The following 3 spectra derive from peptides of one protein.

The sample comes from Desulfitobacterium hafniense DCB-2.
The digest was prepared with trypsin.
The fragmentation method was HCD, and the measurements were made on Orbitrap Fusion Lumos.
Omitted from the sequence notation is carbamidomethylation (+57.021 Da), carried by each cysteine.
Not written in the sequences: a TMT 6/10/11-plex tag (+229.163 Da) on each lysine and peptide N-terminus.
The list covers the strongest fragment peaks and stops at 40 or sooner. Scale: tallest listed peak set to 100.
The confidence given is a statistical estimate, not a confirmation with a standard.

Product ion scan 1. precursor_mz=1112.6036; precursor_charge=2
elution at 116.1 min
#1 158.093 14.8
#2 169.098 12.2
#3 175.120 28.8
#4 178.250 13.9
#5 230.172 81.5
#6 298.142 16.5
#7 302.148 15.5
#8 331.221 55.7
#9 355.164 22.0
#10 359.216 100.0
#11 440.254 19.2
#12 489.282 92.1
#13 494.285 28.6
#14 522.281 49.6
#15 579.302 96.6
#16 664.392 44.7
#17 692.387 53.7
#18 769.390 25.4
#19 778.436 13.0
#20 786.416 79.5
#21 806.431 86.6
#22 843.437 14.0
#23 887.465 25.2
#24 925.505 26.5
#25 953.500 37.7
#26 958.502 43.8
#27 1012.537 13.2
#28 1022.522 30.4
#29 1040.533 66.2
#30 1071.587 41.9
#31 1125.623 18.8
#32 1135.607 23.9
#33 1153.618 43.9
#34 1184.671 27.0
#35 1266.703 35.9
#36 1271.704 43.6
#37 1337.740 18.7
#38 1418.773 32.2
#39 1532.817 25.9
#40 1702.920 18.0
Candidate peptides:
#1 EYGLNFSLLATPAEGLSGR (prob. 0.99)
Annotated peaks:
  158.093 y1-NH3
  169.098 internal-PA
  175.120 y1
  230.172 tag ion
  298.142 internal-PAE
  302.148 y3-NH3
  331.221 a1
  355.164 internal-PAEG
  359.216 b1
  489.282 y5
  494.285 a2
  522.281 b2
  579.302 b3
  664.392 a4
  692.387 b4
  769.390 y8-NH3
  778.436 a5
  786.416 y8
  806.431 b5
  887.465 y9
  925.505 a6
  953.500 b6
  958.502 y10
  1012.537 a7
  1022.522 b7-H2O
  1040.533 b7
  1071.587 y11
  1125.623 a8
  1135.607 b8-H2O
  1153.618 b8
  1184.671 y12
  1266.703 b9
  1271.704 y13
  1337.740 b10
  1418.773 y14
  1532.817 y15
  1702.920 y17

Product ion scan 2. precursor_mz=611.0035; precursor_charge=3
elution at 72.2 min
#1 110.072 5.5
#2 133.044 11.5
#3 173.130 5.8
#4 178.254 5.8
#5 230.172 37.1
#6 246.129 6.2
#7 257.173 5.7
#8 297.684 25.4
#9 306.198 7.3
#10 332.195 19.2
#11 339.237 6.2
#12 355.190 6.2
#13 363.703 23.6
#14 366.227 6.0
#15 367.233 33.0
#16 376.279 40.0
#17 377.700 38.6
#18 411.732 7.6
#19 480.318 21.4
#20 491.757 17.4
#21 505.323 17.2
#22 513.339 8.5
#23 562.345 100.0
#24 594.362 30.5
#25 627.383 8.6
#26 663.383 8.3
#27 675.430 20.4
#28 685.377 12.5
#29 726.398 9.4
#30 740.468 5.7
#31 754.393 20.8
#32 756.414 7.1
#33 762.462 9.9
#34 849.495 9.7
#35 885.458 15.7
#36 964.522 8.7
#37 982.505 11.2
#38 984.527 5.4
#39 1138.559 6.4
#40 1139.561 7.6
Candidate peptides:
#1 HLNCLDSSIGEK (prob. 0.99)
Annotated peaks:
  110.072 Imm-H
  133.044 Imm-C(cam)
  230.172 tag ion
  297.684 b3++
  339.237 a1
  367.233 b1
  376.279 y1
  377.700 b4++
  480.318 b2
  491.757 b6++
  505.323 y2
  562.345 y3
  594.362 b3
  675.430 y4
  726.398 a4
  754.393 b4
  762.462 y5
  849.495 y6
  964.522 y7
  982.505 b6
  1138.559 b8-H2O
  1139.561 b8-H2O isotope

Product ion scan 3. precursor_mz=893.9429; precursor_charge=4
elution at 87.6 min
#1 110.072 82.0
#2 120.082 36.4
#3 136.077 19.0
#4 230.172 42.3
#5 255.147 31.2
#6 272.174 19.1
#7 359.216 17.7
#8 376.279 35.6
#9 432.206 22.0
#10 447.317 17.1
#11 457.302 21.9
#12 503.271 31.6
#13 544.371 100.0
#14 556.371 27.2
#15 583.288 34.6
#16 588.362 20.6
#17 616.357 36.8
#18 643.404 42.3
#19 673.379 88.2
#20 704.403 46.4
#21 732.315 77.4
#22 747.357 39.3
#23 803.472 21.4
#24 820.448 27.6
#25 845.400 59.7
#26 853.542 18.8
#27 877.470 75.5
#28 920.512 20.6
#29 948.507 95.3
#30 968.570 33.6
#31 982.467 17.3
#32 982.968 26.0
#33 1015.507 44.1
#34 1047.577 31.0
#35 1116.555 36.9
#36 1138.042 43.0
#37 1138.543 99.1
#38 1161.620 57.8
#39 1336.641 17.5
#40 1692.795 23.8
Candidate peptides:
#1 ESGIGFGAVNHPVDRDPVCGYTGIIGNECPR (prob. 0.99)
Annotated peaks:
  110.072 Imm-H
  120.082 Imm-F
  136.077 Imm-Y
  230.172 tag ion
  255.147 y2-NH3
  272.174 y2
  359.216 b1
  432.206 y3
  503.271 b3
  583.288 internal-PVDRD
  588.362 a4
  616.357 b4
  673.379 b5
  732.315 y6
  820.448 b6
  845.400 y7
  877.470 b7
  920.512 a8
  948.507 b8
  982.467 y17++
  982.968 y17++ isotope
  1015.507 y9
  1047.577 b9
  1116.555 y10
  1138.042 y20++
  1138.543 y20++ isotope
  1161.620 b10
  1336.641 y12
  1692.795 y15

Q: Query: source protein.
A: Anaerobic ribonucleoside-triphosphate reductase (Dhaf_0351, B8G1P5).

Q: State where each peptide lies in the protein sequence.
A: EYGLNFSLLATPAEGLSGR (607-625), ESGIGFGAVNHPVDRDPVCGYTGIIGNECPR (704-734), HLNCLDSSIGEK (775-786).

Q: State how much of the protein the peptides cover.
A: 8% coverage, from 62 of 789 residues.